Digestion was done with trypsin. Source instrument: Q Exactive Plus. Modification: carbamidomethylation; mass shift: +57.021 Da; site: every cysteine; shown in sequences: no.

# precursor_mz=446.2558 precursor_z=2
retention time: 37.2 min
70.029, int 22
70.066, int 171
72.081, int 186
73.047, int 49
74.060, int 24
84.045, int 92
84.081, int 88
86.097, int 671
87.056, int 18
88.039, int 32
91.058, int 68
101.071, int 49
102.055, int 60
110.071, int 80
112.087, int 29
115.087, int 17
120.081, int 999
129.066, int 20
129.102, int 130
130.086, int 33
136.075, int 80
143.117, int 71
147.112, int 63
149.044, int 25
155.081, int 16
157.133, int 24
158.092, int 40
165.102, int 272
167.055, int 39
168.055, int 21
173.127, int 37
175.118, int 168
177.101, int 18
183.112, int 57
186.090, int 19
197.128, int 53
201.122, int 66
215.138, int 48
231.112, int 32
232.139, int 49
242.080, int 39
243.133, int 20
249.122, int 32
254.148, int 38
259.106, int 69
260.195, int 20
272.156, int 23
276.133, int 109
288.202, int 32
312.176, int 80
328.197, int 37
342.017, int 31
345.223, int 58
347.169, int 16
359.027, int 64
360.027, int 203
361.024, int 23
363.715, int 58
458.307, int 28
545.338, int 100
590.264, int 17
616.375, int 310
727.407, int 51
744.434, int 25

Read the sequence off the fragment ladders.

Precursor m/z 446.2558, charge 2+, neutral mass 890.497 Da.

The y ions, taken from the C-terminus, build up from water plus a proton (19.018):
y1 175.118: +156.100 = R
y2 232.139: +57.021 = G
y3 345.223: +113.084 = L/I
y4 458.307: +113.084 = L/I
y5 545.338: +87.031 = S
y6 616.375: +71.037 = A
y7 744.434: +128.059 = Q
End of the y ladder to MH+: 147.07 = F

Starting from a proton (1.007), the b series reads from the N-terminus:
b2 276.133: +275.126 = maybe F + Q, or K + M(+15.99); order not shown
b3 347.169: +71.036 = A

The sequence assigned to this spectrum is FQASILGR, and its computed mass is 890.497 Da. Note that the steps do not separate L from I.

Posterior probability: 99%
Peak labels: y1 (175.118); y2 (232.139); y3 (345.223); y4 (458.307); y5 (545.338); y6 (616.375); y7 (744.434); b2 (276.133); b3 (347.169); y1-NH3 (158.092); y3-NH3 (328.197); y7-NH3 (727.407); y7-H2O++ (363.715); b2-NH3 (259.106); int(SI-CO) (173.127); int(SI-H2O) (183.112); int(SI) (201.122); immonium Q-NH3 (84.045); immonium L/I (86.097); immonium Q (101.071); immonium R-NH3 (112.087); immonium F (120.081)